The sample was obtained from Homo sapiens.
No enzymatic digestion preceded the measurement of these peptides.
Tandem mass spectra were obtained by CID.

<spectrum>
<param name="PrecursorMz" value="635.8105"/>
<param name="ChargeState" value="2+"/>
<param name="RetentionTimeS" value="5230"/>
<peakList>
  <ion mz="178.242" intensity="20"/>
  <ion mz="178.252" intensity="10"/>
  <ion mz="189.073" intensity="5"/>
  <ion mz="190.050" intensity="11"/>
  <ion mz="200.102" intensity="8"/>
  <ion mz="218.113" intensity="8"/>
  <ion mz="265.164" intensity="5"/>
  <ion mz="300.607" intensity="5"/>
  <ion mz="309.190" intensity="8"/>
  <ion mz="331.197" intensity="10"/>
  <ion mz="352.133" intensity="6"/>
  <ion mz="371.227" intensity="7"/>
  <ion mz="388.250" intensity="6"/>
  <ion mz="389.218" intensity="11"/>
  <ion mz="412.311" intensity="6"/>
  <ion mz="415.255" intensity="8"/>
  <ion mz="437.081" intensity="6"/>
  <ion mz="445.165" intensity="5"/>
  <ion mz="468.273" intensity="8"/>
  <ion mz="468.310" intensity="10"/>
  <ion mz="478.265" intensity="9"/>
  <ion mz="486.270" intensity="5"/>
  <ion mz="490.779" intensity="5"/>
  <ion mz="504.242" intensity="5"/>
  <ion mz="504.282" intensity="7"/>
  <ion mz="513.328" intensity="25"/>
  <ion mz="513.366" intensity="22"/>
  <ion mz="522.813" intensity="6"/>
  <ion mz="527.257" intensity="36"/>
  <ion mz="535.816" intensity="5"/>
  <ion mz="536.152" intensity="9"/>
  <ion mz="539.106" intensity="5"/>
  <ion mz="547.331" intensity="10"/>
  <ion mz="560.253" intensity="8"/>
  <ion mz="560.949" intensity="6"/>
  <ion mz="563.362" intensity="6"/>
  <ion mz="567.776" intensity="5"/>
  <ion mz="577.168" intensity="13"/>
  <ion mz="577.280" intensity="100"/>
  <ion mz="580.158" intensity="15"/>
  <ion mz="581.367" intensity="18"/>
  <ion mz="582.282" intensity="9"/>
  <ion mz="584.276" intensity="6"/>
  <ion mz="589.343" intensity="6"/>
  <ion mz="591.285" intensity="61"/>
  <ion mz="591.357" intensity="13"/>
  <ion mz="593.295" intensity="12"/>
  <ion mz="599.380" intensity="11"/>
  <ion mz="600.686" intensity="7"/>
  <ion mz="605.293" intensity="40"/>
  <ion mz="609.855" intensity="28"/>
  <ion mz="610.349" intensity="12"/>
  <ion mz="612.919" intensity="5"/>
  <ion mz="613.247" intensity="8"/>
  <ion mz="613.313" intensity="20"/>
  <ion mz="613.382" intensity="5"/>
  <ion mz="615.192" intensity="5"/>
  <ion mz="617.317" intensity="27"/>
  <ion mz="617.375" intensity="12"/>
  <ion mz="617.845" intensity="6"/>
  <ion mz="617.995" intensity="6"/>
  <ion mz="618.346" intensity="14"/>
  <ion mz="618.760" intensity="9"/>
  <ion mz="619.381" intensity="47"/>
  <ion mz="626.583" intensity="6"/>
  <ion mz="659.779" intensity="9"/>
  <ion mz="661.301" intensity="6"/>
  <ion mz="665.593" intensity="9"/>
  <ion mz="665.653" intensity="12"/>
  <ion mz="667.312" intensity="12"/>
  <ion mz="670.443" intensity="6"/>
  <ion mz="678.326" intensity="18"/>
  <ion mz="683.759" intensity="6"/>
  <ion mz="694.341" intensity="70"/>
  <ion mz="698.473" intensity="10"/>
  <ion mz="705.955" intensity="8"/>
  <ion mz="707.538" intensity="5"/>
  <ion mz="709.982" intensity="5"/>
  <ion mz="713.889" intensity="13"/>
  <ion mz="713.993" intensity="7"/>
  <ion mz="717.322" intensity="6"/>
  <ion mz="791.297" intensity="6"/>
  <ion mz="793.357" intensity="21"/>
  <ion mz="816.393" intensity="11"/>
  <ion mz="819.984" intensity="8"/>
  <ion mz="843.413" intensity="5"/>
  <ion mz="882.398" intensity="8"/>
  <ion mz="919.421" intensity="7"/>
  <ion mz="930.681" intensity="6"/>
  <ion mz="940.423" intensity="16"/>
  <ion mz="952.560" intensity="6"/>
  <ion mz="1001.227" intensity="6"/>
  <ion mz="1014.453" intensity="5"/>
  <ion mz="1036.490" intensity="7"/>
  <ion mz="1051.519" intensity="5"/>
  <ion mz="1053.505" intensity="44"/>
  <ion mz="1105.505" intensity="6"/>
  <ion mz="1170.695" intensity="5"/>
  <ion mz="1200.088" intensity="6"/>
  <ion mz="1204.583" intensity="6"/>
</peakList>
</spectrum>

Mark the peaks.
y2-H2O (200.10), y2 (218.11), y3 (331.20), b3 (389.22), y4 (478.27), int(DFLQ) (504.24), b5-NH3 (560.25), b5 (577.28), y5 (593.30), b6-NH3 (661.30), b6 (678.33), y6 (694.34), b7 (793.36), y8 (882.40), b8 (940.42), b9 (1053.51)

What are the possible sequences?
FLQGMTDFLQA
Probability correct: 99%

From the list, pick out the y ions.
y2, y3, y4, y5, y6 and y8.